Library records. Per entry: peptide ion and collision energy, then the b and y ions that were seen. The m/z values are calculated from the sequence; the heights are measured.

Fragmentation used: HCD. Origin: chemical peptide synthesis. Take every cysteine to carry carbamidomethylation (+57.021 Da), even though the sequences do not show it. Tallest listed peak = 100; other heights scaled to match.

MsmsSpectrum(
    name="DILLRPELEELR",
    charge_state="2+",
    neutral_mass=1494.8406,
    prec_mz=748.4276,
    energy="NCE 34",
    ms2={175.119: (45, "y1"), 229.118: (34, "b2"), 288.203: (100, "y2"), 342.202: (23, "b3"), 417.246: (17, "y3"), 443.237: (6, "y7²⁺"), 455.286: (2, "b4"), 521.288: (3, "y8²⁺"), 577.830: (3, "y9²⁺"), 611.388: (17, "b5"), 634.372: (5, "y10²⁺"), 659.372: (14, "y5"), 690.914: (94, "y11²⁺"), 837.483: (16, "b7"), 885.468: (74, "y7"), 950.567: (7, "b8"), 1079.609: (23, "b9"), 1208.652: (79, "b10"), 1321.736: (15, "b11")}
)

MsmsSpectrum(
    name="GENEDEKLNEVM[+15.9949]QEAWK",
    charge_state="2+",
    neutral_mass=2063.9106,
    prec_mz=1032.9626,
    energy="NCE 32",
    ms2={147.113: (12, "y1"), 333.192: (100, "y2"), 404.229: (75, "y3"), 533.272: (25, "y4"), 545.184: (12, "b5"), 661.330: (25, "y5"), 674.226: (12, "b6"), 760.874: (25, "y12²⁺"), 808.366: (38, "y6"), 907.434: (12, "y7"), 915.405: (75, "b8"), 939.931: (38, "y15²⁺"), 1029.448: (25, "b9"), 1036.477: (12, "y8"), 1150.520: (62, "y9"), 1158.491: (38, "b10"), 1257.559: (12, "b11"), 1263.604: (50, "y10")}
)

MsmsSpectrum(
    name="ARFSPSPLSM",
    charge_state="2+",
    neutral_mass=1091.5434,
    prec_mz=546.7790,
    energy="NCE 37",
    ms2={150.058: (50, "y1"), 228.146: (4, "b2"), 237.090: (52, "y2"), 323.669: (5, "b6²⁺"), 350.174: (2, "y3"), 372.195: (15, "b7²⁺"), 447.227: (6, "y4"), 462.246: (12, "b4"), 559.299: (3, "b5"), 646.331: (100, "b6"), 743.383: (4, "b7"), 856.468: (35, "b8"), 943.500: (9, "b9")}
)

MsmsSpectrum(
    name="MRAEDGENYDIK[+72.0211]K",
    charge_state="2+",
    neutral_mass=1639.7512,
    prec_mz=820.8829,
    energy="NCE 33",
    ms2={147.113: (21, "y1"), 288.149: (4, "b2"), 347.229: (63, "y2"), 460.313: (13, "y3"), 488.229: (3, "b4"), 575.340: (8, "y4"), 591.230: (4, "b10²⁺"), 603.255: (28, "b5"), 747.830: (2, "b12²⁺"), 789.320: (9, "b7"), 852.446: (6, "y6"), 903.362: (12, "b8"), 1038.510: (4, "y8"), 1066.426: (6, "b9"), 1181.453: (100, "b10"), 1294.537: (30, "b11"), 1494.653: (11, "b12")}
)

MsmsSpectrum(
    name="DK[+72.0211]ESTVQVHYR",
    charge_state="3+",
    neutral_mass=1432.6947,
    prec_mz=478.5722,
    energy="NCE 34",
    ms2={175.119: (28, "y1"), 238.124: (10, "y3²⁺"), 287.658: (3, "y4²⁺"), 316.150: (27, "b2"), 338.182: (38, "y2"), 351.688: (5, "y5²⁺"), 401.222: (14, "y6²⁺"), 445.193: (16, "b3"), 451.746: (7, "y7²⁺"), 475.241: (74, "y3"), 495.262: (11, "y8²⁺"), 532.225: (1, "b4"), 559.783: (4, "y9²⁺"), 574.310: (74, "y4"), 702.368: (100, "y5"), 801.437: (35, "y6"), 902.484: (15, "y7"), 989.516: (6, "y8")}
)

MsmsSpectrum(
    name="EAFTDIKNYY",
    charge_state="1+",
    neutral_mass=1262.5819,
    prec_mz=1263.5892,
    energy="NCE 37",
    ms2={182.081: (4, "y1"), 201.087: (100, "b2"), 345.145: (10, "y2"), 348.155: (40, "b3"), 564.230: (33, "b5"), 587.282: (25, "y4"), 919.452: (5, "b8")}
)

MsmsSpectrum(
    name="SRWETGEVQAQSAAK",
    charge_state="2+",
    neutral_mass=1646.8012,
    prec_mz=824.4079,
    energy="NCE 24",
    ms2={147.113: (84, "y1"), 218.150: (98, "y2"), 289.187: (47, "y3"), 376.219: (78, "y4"), 559.262: (69, "b4"), 575.315: (51, "y6"), 636.802: (49, "b11²⁺"), 680.318: (51, "b12²⁺"), 703.373: (80, "y7"), 715.837: (61, "b13²⁺"), 751.355: (92, "b14²⁺"), 802.442: (45, "y8"), 846.374: (59, "b7"), 945.442: (69, "b8"), 1073.501: (88, "b9"), 1089.553: (41, "y11"), 1144.538: (51, "b10"), 1272.597: (55, "b11"), 1359.629: (57, "b12"), 1404.675: (49, "y13"), 1430.666: (100, "b13"), 1501.703: (69, "b14")}
)

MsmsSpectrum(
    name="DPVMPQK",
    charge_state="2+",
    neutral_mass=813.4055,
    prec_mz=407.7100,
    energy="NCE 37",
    ms2={147.113: (10, "y1"), 213.087: (23, "b2"), 252.136: (2, "y4²⁺"), 275.171: (12, "y2"), 312.155: (15, "b3"), 350.197: (4, "y6²⁺"), 372.224: (100, "y3"), 443.196: (2, "b4"), 503.265: (26, "y4"), 602.333: (8, "y5")}
)